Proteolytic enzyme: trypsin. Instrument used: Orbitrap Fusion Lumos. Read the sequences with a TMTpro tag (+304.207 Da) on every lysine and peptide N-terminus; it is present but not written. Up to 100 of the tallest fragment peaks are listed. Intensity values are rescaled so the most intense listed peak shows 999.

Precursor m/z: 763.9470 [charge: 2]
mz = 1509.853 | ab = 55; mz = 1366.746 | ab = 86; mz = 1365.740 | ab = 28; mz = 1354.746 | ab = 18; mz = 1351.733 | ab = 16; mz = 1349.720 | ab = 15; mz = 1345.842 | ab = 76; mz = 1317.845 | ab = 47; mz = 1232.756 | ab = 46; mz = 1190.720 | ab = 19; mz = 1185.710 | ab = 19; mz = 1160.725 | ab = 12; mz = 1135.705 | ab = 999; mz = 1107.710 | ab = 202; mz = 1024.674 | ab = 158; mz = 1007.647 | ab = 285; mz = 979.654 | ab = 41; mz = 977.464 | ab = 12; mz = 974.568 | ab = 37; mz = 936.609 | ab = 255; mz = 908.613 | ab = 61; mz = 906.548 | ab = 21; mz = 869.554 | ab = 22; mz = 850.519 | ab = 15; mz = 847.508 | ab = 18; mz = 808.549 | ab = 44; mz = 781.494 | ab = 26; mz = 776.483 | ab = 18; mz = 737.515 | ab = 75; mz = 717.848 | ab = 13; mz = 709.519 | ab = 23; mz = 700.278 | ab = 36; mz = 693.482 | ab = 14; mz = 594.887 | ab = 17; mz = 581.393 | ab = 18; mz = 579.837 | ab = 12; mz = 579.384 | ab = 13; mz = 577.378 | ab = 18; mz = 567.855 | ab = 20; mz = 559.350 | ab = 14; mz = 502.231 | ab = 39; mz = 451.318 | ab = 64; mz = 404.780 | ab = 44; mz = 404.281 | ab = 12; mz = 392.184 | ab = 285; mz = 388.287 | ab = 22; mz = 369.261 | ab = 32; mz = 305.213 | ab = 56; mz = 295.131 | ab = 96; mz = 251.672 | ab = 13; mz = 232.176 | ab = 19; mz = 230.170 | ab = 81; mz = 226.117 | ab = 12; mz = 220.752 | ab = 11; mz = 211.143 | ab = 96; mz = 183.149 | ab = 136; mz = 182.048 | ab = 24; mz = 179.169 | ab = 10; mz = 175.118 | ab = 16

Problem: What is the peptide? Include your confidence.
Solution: KAQAQPIM[+31.9898], fairly confident, 90%

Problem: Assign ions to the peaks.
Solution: 182.048 is y_1, 183.149 is int. PI-CO, 211.143 is int. PI, 226.117 is int. QP, 295.131 is y_2, 305.213 is tag ion, 392.184 is y_3, 502.231 is y_4-H2O, 559.350 is b_5-H2O++, 709.519 is a_1, 737.515 is b_1, 808.549 is b_2, 908.613 is a_3, 936.609 is b_3, 979.654 is a_4, 1007.647 is b_4, 1107.710 is a_5, 1135.705 is b_5, 1232.756 is b_6, 1317.845 is a_7, 1345.842 is b_7

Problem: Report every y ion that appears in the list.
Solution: y1, y2 and y3.

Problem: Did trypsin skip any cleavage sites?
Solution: Count: 1. Location: after K1.

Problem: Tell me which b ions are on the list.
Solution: b1, b2, b3, b4, b5, b6 and b7.

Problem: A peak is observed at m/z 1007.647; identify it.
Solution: That peak, m/z 1007.647, is b_4: the first 4 residues (KAQA), charge 1+.